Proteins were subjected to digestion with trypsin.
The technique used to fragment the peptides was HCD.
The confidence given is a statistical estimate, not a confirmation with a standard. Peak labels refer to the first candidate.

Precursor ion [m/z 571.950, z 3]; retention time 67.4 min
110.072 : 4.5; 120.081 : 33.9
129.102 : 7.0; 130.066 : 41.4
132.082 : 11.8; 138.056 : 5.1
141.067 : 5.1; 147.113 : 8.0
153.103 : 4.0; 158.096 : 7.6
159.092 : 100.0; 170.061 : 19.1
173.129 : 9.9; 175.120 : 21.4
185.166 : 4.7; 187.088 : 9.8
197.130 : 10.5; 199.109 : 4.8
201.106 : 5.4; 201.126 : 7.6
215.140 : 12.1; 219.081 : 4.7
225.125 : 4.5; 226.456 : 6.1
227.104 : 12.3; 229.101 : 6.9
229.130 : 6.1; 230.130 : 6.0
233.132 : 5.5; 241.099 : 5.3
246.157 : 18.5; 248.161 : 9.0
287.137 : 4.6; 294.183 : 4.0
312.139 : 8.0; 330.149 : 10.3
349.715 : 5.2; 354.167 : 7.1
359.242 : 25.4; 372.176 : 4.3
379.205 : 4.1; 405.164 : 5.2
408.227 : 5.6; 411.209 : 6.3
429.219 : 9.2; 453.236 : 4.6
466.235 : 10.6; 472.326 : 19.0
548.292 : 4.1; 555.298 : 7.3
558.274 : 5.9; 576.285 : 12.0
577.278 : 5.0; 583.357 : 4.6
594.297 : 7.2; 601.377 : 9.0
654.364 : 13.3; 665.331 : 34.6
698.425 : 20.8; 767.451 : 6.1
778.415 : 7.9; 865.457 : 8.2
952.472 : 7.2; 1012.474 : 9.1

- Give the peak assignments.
  immonium W at 159.092, y6 at 665.331, immonium F at 120.081, b5 at 576.285, y4 at 466.235, b3 at 330.149, int(TV-CO) at 173.129, b4 at 429.219, y2 at 248.161, b3-H2O at 312.139, y1 at 147.113, y7 at 778.415, int(TV) at 201.126, y5 at 594.297, y9 at 952.472, y1-H2O at 129.102, b2 at 229.101, b4-H2O at 411.209, b5-H2O at 558.274, a2 at 201.106, int(SM) at 219.081, int(AQS) at 287.137, a5 at 548.292, y3 at 379.205

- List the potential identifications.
  PMTVFWSSIAQSMTK, probability 0.99

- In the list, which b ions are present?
  b2, b3, b4 and b5.

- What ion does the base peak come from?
  Peak at m/z 159.092, assigned immonium W: the immonium ion of tryptophan.

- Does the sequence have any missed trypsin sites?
  No, none.

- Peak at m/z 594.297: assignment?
  Ion: y5. m/z: 594.297. Corresponds to the last 5 residues (QSMTK), charge 1+.